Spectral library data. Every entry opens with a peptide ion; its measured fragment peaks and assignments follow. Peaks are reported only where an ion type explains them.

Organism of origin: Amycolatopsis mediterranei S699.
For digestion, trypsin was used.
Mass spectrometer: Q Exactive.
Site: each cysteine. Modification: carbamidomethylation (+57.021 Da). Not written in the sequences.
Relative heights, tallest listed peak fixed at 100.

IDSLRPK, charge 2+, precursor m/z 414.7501
MZ 86.097 INT 100 Imm-L/I
MZ 600.381 INT 27 y5
MZ 715.407 INT 26 y6
MZ 244.165 INT 16 y2
MZ 84.081 INT 15 Imm-K-NH3
MZ 70.066 INT 14 Imm-P
MZ 129.102 INT 14 y1-H2O
MZ 201.123 INT 12 a2
MZ 229.118 INT 9 b2
MZ 147.112 INT 6 y1
MZ 697.393 INT 5 y6-H2O
MZ 130.086 INT 2 y1-NH3
MZ 226.154 INT 2 y2-H2O
MZ 472.247 INT 2 DSLR internal
MZ 358.207 INT 2 y6(2+)
MZ 357.222 INT 2 SLR internal
MZ 513.350 INT 2 y4
MZ 400.266 INT 2 y3
MZ 300.695 INT 2 y5(2+)
Est. probability: 98%

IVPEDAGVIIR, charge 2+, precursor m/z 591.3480
MZ 485.271 INT 100 y9(2+)
MZ 969.535 INT 97 y9
MZ 86.097 INT 90 Imm-L/I
MZ 743.441 INT 85 y7
MZ 185.165 INT 63 a2
MZ 872.481 INT 54 y8
MZ 227.102 INT 39 PE internal
MZ 199.107 INT 38 PE-CO internal
MZ 628.417 INT 35 y6
MZ 175.119 INT 24 y1
MZ 213.160 INT 21 b2
MZ 342.129 INT 21 PED internal
MZ 557.378 INT 20 y5
MZ 102.055 INT 5 Imm-E
MZ 401.284 INT 5 y3
MZ 84.045 INT 5 Imm-E-H2O
MZ 476.268 INT 4 y9-H2O(2+)
MZ 288.203 INT 4 y2
MZ 569.253 INT 3 PEDAGV internal
MZ 682.346 INT 3 b7
Est. probability: 99%

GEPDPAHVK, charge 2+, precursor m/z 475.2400
MZ 551.330 INT 100 y5
MZ 382.208 INT 68 y7(2+)
MZ 70.066 INT 47 Imm-P
MZ 213.087 INT 42 PD internal
MZ 159.076 INT 36 a2
MZ 72.081 INT 32 Imm-V
MZ 666.360 INT 26 y6
MZ 129.102 INT 21 y1-H2O
MZ 187.071 INT 20 b2
MZ 763.409 INT 19 y7
MZ 84.081 INT 18 Imm-K-NH3
MZ 185.092 INT 18 PD-CO internal
MZ 147.113 INT 14 y1
MZ 110.072 INT 14 Imm-H
MZ 306.155 INT 8 PAH internal
MZ 518.235 INT 7 PDPAH internal
MZ 84.045 INT 7 Imm-E-H2O
MZ 405.223 INT 5 PAHV internal
MZ 276.169 INT 4 y5(2+)
Est. probability: 95%